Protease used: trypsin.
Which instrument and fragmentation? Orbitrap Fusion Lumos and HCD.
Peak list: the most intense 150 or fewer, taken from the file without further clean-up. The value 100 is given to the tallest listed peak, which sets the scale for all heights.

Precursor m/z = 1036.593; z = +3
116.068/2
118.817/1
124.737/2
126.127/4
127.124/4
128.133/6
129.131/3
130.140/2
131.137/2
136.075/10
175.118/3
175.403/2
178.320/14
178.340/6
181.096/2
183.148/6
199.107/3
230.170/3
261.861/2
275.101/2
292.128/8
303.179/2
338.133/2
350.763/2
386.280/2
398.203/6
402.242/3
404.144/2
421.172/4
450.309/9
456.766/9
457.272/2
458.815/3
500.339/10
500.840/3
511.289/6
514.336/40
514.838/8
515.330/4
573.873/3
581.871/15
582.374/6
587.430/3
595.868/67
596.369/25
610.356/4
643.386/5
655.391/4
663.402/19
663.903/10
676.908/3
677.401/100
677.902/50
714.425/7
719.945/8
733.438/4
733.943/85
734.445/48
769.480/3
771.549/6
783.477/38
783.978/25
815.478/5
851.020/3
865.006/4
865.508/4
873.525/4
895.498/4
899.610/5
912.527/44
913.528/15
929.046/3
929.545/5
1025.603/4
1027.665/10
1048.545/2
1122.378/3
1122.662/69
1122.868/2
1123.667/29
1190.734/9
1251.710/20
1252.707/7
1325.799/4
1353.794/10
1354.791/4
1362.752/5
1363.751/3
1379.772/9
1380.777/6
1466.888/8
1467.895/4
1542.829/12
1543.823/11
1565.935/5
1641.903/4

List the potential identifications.
[TMT6plex]-K[TMT6plex]LAQQYYLVYQEPIPTAQLVQR
ID confidence: 99%
Also possible: nothing close

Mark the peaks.
reporter	126.127
reporter	127.124
reporter	128.133
reporter	129.131
reporter	130.140
reporter	131.137
imm Y	136.075
y1	175.118
internal PT-H2O	181.096
internal PT	199.107
tag ion	230.170
internal QY	292.128
y2	303.179
b2++	350.763
b3++	386.280
internal PTAQ	398.203
y3	402.242
internal YQE	421.172
b4++	450.309
y8++	456.766
internal PTAQL	511.289
b5++	514.336
b5++ isotope	514.838
y4	515.330
b1	587.430
b6++	595.868
b6++ isotope	596.369
internal PTAQLV	610.356
y5	643.386
b7++	677.401
b7++ isotope	677.902
y6	714.425
b8++	733.943
b8++ isotope	734.445
b3	771.549
b9++	783.477
b9++ isotope	783.978
y7	815.478
b10++	865.006
b10++ isotope	865.508
y8-NH3	895.498
b4	899.610
y8	912.527
y8 isotope	913.528
b11++	929.046
b11++ isotope	929.545
y9	1025.603
b5	1027.665
y10	1122.662
y10 isotope	1123.667
b6	1190.734
y11	1251.710
y11 isotope	1252.707
a7	1325.799
b7	1353.794
b7 isotope	1354.791
y12-NH3	1362.752
y12-NH3 isotope	1363.751
y12	1379.772
y12 isotope	1380.777
b8	1466.888
b8 isotope	1467.895
y13	1542.829
y13 isotope	1543.823
b9	1565.935
y14	1641.903